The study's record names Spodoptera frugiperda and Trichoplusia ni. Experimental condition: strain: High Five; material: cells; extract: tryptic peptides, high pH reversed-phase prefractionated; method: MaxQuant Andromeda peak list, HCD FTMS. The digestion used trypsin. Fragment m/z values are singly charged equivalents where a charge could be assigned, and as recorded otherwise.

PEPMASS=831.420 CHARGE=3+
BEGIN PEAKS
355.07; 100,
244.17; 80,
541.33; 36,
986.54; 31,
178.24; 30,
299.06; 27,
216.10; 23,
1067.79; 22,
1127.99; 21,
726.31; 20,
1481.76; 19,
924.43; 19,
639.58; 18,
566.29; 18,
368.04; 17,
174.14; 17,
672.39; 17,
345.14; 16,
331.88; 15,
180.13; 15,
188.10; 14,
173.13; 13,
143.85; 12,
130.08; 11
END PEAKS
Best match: NTVTQDPPAVNSPNASVQMPTVPK
Conf.: 0.90
Modified residues: none | Formula: C106H174N30O37S | Calculated monoisotopic mass: 2491.2377 Da | Explained intensity: 40% | Bond coverage: 6 of 23 | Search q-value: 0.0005 | Protein's organism: Trichoplusia ni | Neutral mass: 2491.238 Da | Order not fixed by the main ion series: N1-T2, V3-A9, V10-A15, S16-Q18, P20-V22, P23-K24
Matched peaks:
* 130.08 = y1-NH3
* 188.10 = a2
* 216.10 = b2
* 244.17 = y2
* 345.14 = int. TQD
* 541.33 = y5
* 672.39 = y6
* 924.43 = b9
* 986.54 = y9